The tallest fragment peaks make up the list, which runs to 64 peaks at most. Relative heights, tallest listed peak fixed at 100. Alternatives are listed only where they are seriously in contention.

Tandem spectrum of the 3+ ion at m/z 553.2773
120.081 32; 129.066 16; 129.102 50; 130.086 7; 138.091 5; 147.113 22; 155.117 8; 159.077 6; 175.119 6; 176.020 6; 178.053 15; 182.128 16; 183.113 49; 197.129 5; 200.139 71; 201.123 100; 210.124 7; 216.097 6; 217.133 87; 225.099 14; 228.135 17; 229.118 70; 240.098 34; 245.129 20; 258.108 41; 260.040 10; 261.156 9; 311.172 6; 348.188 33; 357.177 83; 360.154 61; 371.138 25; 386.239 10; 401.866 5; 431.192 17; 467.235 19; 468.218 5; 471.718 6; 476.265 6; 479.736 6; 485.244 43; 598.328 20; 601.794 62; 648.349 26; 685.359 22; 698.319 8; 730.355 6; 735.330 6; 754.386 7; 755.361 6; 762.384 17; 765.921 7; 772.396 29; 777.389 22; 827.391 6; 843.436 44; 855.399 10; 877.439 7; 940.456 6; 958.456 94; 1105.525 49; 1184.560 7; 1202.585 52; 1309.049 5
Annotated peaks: 147.113 [y1+], 261.156 [y2+], 348.188 [y3+], 485.244 [y4+], 598.328 [y5+], 685.359 [y6+], 772.396 [y7+], 843.436 [y8+], 958.456 [y9+], 479.736 [y9++], 1105.525 [y10+], 1202.585 [y11+], 601.794 [y11++], 229.118 [b2+], 357.177 [b3+], 129.102 [y1-H2O+], 130.086 [y1-NH3+], 467.235 [y4-H2O+], 468.218 [y4-NH3+], 754.386 [y7-H2O+], 755.361 [y7-NH3+], 940.456 [y9-H2O+], 1184.560 [y11-H2O+], 201.123 [a2+], 159.077 [int. AS], 197.129 [int. VP], 200.139 [int. QV-CO], 217.133 [int. PF-CO], 225.099 [int. HS], 228.135 [int. QV], 240.098 [int. EQ-H2O], 245.129 [int. PF], 258.108 [int. EQ], 360.154 [int. PFD], 431.192 [int. PFDA], 120.081 [Imm-F]
Peptide call: VEQVPFDASSLHSNK, confident
Formula: C72H112N20O25 | Calculated mass: 1656.8107 Da | Precursor error: -0.4 ppm | Matched intensity: 79% | Bonds covered: 13 of 14 | Precursor neutral mass: 1656.810 Da

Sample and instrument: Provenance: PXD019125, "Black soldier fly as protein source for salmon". Organism: Salmo salar. Skin mucus soluble protein (20 µg in PBS, pH 8 with ammonium bicarbonate) digested with trypsin overnight; nanoLC (Ultimate 3000) coupled to Q Exactive LC-MS/MS; MaxQuant label-free (MaxLFQ) quantification against salmon proteome. Experimental condition: material: skin mucus; time: 7 weeks of feeding. For digestion, trypsin was used. Data were collected with HCD fragmentation on Q Exactive.